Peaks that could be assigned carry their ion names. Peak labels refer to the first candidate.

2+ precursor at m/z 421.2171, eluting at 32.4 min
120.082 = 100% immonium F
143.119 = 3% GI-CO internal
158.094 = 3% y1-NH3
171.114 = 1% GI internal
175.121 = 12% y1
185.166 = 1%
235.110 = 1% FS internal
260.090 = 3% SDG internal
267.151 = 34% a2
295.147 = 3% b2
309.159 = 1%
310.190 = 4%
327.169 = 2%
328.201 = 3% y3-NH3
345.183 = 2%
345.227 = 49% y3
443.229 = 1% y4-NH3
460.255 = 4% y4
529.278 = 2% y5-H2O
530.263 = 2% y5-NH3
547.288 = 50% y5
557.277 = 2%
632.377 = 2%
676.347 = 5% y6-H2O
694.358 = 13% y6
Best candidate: FFSDGIR
Certainty: 99%
Mods: none
Chemical formula: C39H56N10O11
Monoisotopic mass: 840.4130 Da
Protein match: Inosine-5'-monophosphate dehydrogenase 2 (IMPDH2, P12268)
Position in protein: 401-407
Residues the ladder does not order: G5-I6

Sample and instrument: The sample derives from Homo sapiens. The fragments were produced by HCD.